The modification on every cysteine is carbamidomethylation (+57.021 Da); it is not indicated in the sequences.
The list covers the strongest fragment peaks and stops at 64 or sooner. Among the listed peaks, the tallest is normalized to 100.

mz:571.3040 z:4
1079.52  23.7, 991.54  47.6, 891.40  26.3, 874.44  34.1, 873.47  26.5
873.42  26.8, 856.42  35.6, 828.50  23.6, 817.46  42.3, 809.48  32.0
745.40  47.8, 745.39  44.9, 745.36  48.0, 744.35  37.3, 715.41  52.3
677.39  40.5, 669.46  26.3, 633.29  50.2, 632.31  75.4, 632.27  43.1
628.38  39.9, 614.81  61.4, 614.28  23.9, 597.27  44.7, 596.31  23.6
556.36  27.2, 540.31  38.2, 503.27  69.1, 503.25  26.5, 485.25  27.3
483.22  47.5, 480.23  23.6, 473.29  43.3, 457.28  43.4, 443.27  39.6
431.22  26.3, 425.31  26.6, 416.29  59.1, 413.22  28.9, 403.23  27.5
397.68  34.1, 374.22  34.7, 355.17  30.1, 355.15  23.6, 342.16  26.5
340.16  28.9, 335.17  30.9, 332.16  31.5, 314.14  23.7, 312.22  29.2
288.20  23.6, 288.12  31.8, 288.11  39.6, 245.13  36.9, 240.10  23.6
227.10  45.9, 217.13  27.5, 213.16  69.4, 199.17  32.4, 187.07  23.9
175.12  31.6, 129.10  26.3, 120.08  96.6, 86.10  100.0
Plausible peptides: {"IVVLMLTGEVPEQQLEEAQR": 0.90}
Formula: C99H168N26O33S; Calculated monoisotopic mass: 2281.1988 Da; Matched intensity: 23%; Bond coverage: 8 of 19; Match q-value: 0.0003; Protein: Collagen alpha-3(VI) chain (COL6A3, P12111); Location: 2738-2757; Organism: Homo sapiens; Measured neutral mass: 2281.187 Da
Assignments:
86.10	immonium L/I
632.31	y5
213.16	b2
745.39	y6
443.27	internal VVLM
856.42	y7-NH3
374.22	y3
175.12	y1
485.25	y4-H2O
556.36	b5
425.31	b4
503.25	y4
614.28	y5-H2O

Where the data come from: The sample was sourced from Homo sapiens. Proteins were cut into peptides with trypsin. The data come from TripleTOF 5600.